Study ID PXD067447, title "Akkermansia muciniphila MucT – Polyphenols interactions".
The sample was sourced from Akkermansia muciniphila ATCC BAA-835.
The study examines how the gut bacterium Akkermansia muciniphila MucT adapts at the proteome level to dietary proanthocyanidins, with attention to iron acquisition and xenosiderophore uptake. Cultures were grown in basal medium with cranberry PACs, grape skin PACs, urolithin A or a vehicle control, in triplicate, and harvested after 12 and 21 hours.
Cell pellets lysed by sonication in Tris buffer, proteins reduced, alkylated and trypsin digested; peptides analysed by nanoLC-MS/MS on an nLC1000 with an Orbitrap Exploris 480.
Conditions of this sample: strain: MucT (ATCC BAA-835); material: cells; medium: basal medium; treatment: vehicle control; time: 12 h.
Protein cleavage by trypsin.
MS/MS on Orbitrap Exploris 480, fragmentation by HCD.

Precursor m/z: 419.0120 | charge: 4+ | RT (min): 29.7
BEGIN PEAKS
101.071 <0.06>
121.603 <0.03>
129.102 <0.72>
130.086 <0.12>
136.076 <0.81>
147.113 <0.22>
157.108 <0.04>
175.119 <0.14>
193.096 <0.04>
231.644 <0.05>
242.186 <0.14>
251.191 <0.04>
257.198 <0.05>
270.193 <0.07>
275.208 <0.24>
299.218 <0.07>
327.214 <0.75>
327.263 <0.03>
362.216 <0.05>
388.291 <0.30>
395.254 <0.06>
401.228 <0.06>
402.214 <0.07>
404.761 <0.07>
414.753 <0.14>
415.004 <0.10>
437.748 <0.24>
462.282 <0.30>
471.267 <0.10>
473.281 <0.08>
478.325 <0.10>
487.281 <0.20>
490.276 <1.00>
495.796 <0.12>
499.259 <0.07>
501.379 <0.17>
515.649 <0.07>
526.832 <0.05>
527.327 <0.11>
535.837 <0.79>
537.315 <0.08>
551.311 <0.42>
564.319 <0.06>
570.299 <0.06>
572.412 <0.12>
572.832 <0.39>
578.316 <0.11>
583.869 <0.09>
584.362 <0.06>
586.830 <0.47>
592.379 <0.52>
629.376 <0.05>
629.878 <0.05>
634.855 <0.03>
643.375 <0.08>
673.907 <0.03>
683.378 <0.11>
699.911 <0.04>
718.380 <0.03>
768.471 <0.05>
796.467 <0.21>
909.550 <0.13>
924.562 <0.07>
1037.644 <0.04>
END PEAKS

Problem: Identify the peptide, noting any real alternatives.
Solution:
1) RLGYLDRVQALLKK (confident)

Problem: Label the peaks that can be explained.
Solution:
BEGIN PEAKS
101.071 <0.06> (imm Q)
121.603 <0.03> (n/a)
129.102 <0.72> (y1-H2O)
130.086 <0.12> (y1-NH3)
136.076 <0.81> (imm Y)
147.113 <0.22> (y1)
157.108 <0.04> (n/a)
175.119 <0.14> (n/a)
193.096 <0.04> (n/a)
231.644 <0.05> (n/a)
242.186 <0.14> (internal LK)
251.191 <0.04> (y4++)
257.198 <0.05> (y2-H2O)
270.193 <0.07> (b2)
275.208 <0.24> (y2)
299.218 <0.07> (a3)
327.214 <0.75> (b3)
327.263 <0.03> (n/a)
362.216 <0.05> (n/a)
388.291 <0.30> (y3)
395.254 <0.06> (y10+++)
401.228 <0.06> (n/a)
402.214 <0.07> (n/a)
404.761 <0.07> (n/a)
414.753 <0.14> (parent-NH3++++)
415.004 <0.10> (parent-NH3++++ isotope)
437.748 <0.24> (b7++)
462.282 <0.30> (a4)
471.267 <0.10> (n/a)
473.281 <0.08> (n/a)
478.325 <0.10> (y8++)
487.281 <0.20> (b8++)
490.276 <1.00> (b4)
495.796 <0.12> (n/a)
499.259 <0.07> (internal DRVQ)
501.379 <0.17> (y4)
515.649 <0.07> (n/a)
526.832 <0.05> (y9-H2O++)
527.327 <0.11> (y9-NH3++)
535.837 <0.79> (y9++)
537.315 <0.08> (n/a)
551.311 <0.42> (b9++)
564.319 <0.06> (n/a)
570.299 <0.06> (n/a)
572.412 <0.12> (y5)
572.832 <0.39> (n/a)
578.316 <0.11> (b10-NH3++)
583.869 <0.09> (y10-NH3++)
584.362 <0.06> (n/a)
586.830 <0.47> (b10++)
592.379 <0.52> (y10++)
629.376 <0.05> (n/a)
629.878 <0.05> (n/a)
634.855 <0.03> (b11-NH3++)
643.375 <0.08> (b11++)
673.907 <0.03> (y11++)
683.378 <0.11> (n/a)
699.911 <0.04> (b12++)
718.380 <0.03> (b6)
768.471 <0.05> (n/a)
796.467 <0.21> (n/a)
909.550 <0.13> (n/a)
924.562 <0.07> (n/a)
1037.644 <0.04> (n/a)
END PEAKS